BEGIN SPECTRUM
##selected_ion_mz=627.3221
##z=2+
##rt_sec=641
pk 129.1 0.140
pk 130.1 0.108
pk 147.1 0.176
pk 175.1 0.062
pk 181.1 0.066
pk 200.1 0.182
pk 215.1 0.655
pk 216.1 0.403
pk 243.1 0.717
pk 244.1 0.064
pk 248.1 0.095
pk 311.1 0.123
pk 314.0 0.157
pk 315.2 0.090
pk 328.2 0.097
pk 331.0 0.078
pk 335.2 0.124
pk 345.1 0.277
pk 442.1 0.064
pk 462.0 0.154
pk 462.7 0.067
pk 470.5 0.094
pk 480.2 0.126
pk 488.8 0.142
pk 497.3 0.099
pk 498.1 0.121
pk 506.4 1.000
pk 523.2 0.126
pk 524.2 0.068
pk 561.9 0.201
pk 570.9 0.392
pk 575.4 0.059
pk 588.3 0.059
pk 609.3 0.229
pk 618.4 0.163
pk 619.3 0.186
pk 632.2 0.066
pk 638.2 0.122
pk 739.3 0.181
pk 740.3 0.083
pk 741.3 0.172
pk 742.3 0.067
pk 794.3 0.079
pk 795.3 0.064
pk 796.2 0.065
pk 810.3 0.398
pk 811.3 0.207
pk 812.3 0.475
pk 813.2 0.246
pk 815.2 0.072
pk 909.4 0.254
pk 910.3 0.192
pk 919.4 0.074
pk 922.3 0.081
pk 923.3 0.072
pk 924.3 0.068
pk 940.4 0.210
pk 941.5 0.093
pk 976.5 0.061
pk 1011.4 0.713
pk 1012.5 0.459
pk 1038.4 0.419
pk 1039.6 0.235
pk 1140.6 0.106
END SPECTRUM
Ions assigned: 129.1: y1-H2O | 147.1: y1 | 215.1: a2 | 243.1: b2 | 248.1: y2 | 314.0: b3 | 335.2: y3 | 442.1: b4 | 480.2: y4-H2O | 498.1: y4 | 506.4: y9^2 | 561.9: y10-H2O^2 | 570.9: y10^2 | 609.3: y5-NH3 | 618.4: prec-H2O^2 | 739.3: b7-NH3 | 740.3: b7-NH3 M+1 | 741.3: y6 | 742.3: y6 M+1 | 794.3: y7-H2O | 812.3: y7 | 813.2: y7 M+1 | 919.4: b8 | 940.4: y8 | 941.5: y8 M+1 | 1011.4: y9 | 1012.5: y9 M+1 | 1140.6: y10
Match: LEAQADKYSTK (confidence 0.99)
Modified residues: none
Explained intensity: 59%
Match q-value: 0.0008
Protein match: Tropomyosin beta chain (TPM2, P07951)
Location: 207-217
Cleavage: one end was not made by the enzyme
Residues whose order the peaks leave open: D6-K7

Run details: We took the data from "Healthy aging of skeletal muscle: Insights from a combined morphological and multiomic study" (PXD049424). The origin of the sample is Homo sapiens. Experimental condition: material: skeletal muscle biopsy; clinical group: healthy (no neuromuscular disorder); extract: whole tissue protein lysate, tryptic digest. Enzyme used for proteolysis: trypsin. Spectra were recorded on Orbitrap Fusion Lumos using HCD fragmentation. Low-resolution MS/MS; allow 0.5 m/z on fragment masses.